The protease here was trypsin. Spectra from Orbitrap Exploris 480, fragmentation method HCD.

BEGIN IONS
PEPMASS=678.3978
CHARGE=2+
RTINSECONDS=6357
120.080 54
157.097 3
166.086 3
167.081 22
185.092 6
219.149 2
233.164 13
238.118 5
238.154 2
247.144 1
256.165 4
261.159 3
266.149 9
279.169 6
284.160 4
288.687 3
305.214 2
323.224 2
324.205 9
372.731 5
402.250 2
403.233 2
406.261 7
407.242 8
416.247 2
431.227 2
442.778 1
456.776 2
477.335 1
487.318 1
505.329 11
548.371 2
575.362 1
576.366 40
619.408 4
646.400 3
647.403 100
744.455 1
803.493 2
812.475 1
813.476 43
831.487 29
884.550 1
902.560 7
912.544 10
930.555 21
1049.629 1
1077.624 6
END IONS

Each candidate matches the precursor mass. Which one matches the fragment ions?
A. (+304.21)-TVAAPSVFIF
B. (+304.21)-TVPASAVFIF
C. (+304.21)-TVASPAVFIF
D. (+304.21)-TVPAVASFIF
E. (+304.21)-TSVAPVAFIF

Best fit: A

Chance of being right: 99%
What each peak is: 120.08 (immonium F), 157.10 (internal-PS-CO), 166.09 (y1), 167.08 (internal-PS-H2O), 185.09 (internal-PS), 219.15 (internal-VF-CO), 247.14 (internal-VF), 261.16 (y2-H2O), 266.15 (internal-PSV-H2O), 279.17 (y2), 284.16 (internal-PSV), 305.21 (intact tag), 406.26 (b1), 431.23 (internal-PSVF), 477.34 (a2), 487.32 (b2-H2O), 505.33 (b2), 548.37 (a3), 576.37 (b3), 619.41 (a4), 647.40 (b4), 744.46 (b5), 803.49 (a6), 813.48 (b6-H2O), 831.49 (b6), 902.56 (a7), 912.54 (b7-H2O), 930.56 (b7), 1049.63 (a8), 1077.62 (b8)